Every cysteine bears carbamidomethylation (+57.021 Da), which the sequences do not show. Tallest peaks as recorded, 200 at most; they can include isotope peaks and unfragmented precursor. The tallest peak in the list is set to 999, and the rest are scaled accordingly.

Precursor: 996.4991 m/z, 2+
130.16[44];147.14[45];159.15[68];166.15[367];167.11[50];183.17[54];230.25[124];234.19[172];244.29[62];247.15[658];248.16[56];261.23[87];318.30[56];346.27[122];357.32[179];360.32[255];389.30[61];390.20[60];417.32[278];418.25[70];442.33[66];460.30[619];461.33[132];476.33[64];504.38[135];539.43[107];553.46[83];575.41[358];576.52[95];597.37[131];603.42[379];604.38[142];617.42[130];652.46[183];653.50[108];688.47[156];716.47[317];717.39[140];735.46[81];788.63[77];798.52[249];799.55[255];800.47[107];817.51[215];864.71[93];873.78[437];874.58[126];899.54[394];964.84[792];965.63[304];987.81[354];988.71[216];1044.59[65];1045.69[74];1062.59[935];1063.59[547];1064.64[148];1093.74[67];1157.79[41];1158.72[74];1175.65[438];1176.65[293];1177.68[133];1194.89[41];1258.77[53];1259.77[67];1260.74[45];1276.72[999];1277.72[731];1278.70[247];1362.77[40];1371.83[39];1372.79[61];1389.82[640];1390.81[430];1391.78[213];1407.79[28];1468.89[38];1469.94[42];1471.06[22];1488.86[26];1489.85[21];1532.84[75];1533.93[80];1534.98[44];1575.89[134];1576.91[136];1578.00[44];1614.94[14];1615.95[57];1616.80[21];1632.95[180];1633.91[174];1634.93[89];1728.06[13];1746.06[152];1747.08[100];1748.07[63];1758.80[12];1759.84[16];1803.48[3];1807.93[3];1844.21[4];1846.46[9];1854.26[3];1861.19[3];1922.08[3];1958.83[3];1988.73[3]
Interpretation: VM(+15.99)LGWLTIYTSNHPESK (confidence 99%)
Calculated monoisotopic mass: 1990.9822 Da; Mass error: +0.7 ppm; Bonds covered: 13 of 16; Observed mass: 1990.984 Da; Order taken from the database: V1-M2, S11-N12, P14-E15
Peak labels:
147.14: y1+
234.19: y2+
460.30: y4+
597.37: y5+
798.52: y7+
899.54: y8+
1062.59: y9+
1175.65: y10+
1276.72: y11+
1389.82: y12+
1575.89: y13+
788.63: y13++
1632.95: y14+
1746.06: y15+
873.78: y15++
247.15: b2+
360.32: b3+
417.32: b4+
603.42: b5+
716.47: b6+
817.51: b7+
1093.74: b9+
1194.89: b10+
1532.84: b13+
130.16: y1-NH3+
346.27: y3-NH3+
442.33: y4-H2O+
1044.59: y9-H2O+
1045.69: y9-NH3+
1157.79: y10-H2O+
1158.72: y10-NH3+
1258.77: y11-H2O+
1259.77: y11-NH3+
1371.83: y12-H2O+
1372.79: y12-NH3+
1614.94: y14-H2O+
1615.95: y14-NH3+
1728.06: y15-H2O+
864.71: y15-H2O++
799.55: b7-H2O+
389.30: a4+
575.41: a5+
688.47: a6+
987.81: precursor-H2O++
159.15: imm. W
418.25: b4+ isotope
461.33: y4+ isotope
604.38: b5+ isotope
717.39: b6+ isotope
800.47: b7-H2O+ isotope
1063.59: y9+ isotope
1176.65: y10+ isotope
1260.74: y11-NH3+ isotope
1277.72: y11+ isotope
1390.81: y12+ isotope
1533.93: b13+ isotope
1576.91: y13+ isotope
1616.80: y14-NH3+ isotope
1633.91: y14+ isotope
1747.08: y15+ isotope

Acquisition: Biological source: Arabidopsis thaliana. Experimental condition: material: seedlings; time: 10 days old. Enzyme: trypsin. The peptides were measured on Orbitrap Fusion. Low-resolution MS/MS; allow 0.5 m/z on fragment masses.